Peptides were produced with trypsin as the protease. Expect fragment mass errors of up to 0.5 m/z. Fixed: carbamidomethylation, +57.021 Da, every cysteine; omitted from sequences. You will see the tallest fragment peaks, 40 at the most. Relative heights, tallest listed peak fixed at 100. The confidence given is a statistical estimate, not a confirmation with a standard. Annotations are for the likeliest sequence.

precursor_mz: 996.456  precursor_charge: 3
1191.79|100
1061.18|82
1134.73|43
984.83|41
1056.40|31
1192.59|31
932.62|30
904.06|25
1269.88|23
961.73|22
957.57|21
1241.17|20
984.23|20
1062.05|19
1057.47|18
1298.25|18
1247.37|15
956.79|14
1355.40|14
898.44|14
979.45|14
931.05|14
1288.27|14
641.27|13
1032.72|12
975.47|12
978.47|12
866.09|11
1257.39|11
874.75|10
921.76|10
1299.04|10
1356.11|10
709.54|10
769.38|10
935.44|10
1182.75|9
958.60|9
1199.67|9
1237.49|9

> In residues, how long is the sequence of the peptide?
26 residues in total.

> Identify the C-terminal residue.
Arginine (R)

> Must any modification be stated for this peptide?
Nope.

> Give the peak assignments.
m/z 1191.79: y20++
m/z 1061.18: y18++
m/z 1134.73: y19++
m/z 932.62: y15++
m/z 1269.88: y22++
m/z 1241.17: y21++
m/z 1298.25: y23++
m/z 1355.40: y24++
m/z 1032.72: y17++
m/z 866.09: y14-H2O++ or y23+++
m/z 935.44: y7-NH3
m/z 1237.49: y10

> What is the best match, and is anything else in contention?
DYNGGVNFGTVDCTIHGDLCQVYNIR
Assignment confidence: 0.99

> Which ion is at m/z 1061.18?
At m/z 1061.18 the ion is y18++, which denotes the last 18 residues (GTVDCTIHGDLCQVYNIR), charge 2+.